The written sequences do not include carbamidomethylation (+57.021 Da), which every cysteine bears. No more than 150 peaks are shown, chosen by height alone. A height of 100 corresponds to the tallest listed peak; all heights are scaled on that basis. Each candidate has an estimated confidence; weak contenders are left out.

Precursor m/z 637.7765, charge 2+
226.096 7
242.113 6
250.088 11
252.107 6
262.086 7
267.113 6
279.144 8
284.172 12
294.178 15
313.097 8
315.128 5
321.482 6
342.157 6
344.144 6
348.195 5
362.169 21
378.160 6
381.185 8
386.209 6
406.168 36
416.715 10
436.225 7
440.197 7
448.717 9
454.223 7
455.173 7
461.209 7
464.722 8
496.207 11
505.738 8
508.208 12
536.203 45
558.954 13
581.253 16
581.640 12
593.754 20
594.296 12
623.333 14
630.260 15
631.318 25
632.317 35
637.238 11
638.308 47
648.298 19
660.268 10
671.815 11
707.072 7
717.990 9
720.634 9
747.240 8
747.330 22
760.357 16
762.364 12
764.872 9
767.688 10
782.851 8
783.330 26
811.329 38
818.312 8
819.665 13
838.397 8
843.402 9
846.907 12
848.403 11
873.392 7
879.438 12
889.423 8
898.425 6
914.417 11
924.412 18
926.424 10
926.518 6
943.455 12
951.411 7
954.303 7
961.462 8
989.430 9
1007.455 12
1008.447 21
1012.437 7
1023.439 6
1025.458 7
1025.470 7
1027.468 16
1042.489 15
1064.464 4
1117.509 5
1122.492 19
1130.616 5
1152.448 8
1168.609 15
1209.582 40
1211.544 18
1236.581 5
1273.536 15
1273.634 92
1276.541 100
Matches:
- NHM(ox)HFGAITCA: good
Modified residues: oxidation on M3; Chemical formula: C53H79N17O16S2; Calculated monoisotopic mass: 1273.5332 Da; Mass error: +4.1 ppm; Intensity explained: 18%; Bonds covered: 5 of 10; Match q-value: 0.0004; Neutral mass: 1273.538 Da; Specificity: one end was not made by the enzyme
Marked peaks: 250.088 (y2), 252.107 (b2), 406.168 (b7^2), 508.208 (a4), 536.203 (b4), 747.330 (b7-64), 783.330 (a7), 811.329 (b7), 924.412 (b8), 961.462 (b9-64), 1007.455 (b9-18), 1023.439 (y9), 1025.458 (b9)

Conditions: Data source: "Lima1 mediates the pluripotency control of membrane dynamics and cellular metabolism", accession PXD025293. The sample was prepared from Mus musculus. Sample details: treatment: proximity-dependent biotinylation of Lima1 interactors; extract: anti-biotin antibody enrichment of biotinylated peptides. The sample was digested using trypsin. Acquired on timsTOF Pro. Note that fragments of known charge are reported as if singly charged.